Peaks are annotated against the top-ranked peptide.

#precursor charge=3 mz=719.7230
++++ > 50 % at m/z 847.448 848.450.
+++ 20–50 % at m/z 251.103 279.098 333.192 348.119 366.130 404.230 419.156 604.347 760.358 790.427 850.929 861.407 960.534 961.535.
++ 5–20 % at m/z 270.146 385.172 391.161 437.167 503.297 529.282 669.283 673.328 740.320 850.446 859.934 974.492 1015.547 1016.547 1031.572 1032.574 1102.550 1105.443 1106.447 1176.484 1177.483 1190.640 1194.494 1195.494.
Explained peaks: 673.328 y7, 760.358 y8 +S, 861.407 y9 +T, 974.492 y10 +L, 1102.550 y11 +Q
Matches: {"GVAAALTGTTLVQLTSGSPADAR": 0.90}
Modified residues: none | Formula: C91H157N27O33 | Calculated mass: 2156.1437 Da | Error: +1.6 ppm | Intensity explained: 10% | Cleavages seen: 5 of 22 | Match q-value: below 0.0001 | Neutral mass: 2156.147 Da
Probable second peptide in the scan: YDSAPATDGSGTALGWTVAWK (3+), giving 279.098 b2, 333.192 y2, 366.130 b3, 404.230 y3, 437.167 b4, 503.297 y4, 604.347 y5, 790.427 y6, 847.448 y7, 960.534 y8, 1031.572 y9, 1194.494 b13

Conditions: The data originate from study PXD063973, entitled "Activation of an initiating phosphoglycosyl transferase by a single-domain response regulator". The origin of the sample is Myxococcus xanthus DK 1622. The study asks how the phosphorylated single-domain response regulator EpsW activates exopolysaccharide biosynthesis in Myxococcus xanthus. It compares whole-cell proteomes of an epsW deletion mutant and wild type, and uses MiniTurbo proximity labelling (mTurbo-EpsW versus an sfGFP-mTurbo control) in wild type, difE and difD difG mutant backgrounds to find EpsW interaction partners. Sample conditions: strain: DK1622 background; material: cells. The digest was prepared with trypsin. How were the spectra acquired? On Orbitrap Exploris 480, using HCD.